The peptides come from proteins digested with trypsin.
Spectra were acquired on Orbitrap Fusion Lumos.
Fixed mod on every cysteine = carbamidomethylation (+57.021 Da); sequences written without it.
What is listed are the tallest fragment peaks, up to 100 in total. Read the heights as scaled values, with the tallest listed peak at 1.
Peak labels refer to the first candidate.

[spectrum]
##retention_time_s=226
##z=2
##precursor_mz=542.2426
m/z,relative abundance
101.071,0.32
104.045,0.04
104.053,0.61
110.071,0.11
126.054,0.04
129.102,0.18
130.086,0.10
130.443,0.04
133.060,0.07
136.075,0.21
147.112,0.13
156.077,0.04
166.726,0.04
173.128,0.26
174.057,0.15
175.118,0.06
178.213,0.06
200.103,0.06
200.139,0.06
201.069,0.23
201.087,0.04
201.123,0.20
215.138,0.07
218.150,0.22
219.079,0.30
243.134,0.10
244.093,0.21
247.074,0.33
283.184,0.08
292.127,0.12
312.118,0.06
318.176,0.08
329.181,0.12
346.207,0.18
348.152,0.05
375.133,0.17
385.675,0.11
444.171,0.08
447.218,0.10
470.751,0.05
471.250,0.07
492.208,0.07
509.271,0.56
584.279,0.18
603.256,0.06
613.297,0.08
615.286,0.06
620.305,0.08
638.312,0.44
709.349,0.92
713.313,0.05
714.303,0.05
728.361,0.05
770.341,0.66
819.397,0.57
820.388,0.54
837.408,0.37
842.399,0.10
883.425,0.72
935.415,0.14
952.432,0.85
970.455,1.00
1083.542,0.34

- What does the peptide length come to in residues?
  It has 9 residues.

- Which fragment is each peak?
  y1 +K (147.112) | y2 +A (218.150) | y3 +Q (346.207) | y4 +Y (509.271) | y5 +E (638.312) | y6 +A (709.349) | y7 +Q (837.408) | y8 +D (952.432) | b2 +MD (247.074) | b3 +Q (375.133) | y1-H2O (129.102) | y1-NH3 (130.086) | y2-H2O (200.139) | y2-NH3 (201.123) | y3-NH3 (329.181) | y5-H2O (620.305) | y7-H2O (819.397) | y7-NH3 (820.388) | y8-NH3 (935.415) | a2 (219.079) | internal QA (200.103) | internal AE (201.087) | internal DQ (244.093) | internal YQ (292.127) | internal DQAE (444.171) | internal QAEY (492.208) | imm(Q) (101.071) | imm(M) (104.053) | imm(Y) (136.075)

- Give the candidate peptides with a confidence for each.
  MDQAEYQAK (very high, 99%)

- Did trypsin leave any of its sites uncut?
  Count: 0.